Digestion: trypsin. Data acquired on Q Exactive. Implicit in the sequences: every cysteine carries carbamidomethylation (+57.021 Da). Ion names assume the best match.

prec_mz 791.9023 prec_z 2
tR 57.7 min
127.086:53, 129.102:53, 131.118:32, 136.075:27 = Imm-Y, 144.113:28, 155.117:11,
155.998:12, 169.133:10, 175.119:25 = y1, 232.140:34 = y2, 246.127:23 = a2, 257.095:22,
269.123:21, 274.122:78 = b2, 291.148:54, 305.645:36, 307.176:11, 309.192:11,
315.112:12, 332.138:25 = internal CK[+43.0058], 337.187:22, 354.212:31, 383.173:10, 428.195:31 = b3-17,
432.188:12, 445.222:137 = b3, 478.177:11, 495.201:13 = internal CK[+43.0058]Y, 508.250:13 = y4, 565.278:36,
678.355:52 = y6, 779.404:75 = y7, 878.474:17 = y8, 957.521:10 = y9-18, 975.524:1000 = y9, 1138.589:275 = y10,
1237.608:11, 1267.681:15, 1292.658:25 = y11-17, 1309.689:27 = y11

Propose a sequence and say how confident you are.
1) ICK[+43.0058]YPVTGLFEGR	90%

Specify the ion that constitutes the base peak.
m/z 975.524 = y9; the last 9 residues (PVTGLFEGR), charge 1+.

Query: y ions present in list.
y1, y2, y4, y6, y7, y8, y9, y10 and y11.

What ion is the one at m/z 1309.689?
m/z 1309.689 is labelled y11, which refers to the last 11 residues (KYPVTGLFEGR), charge 1+.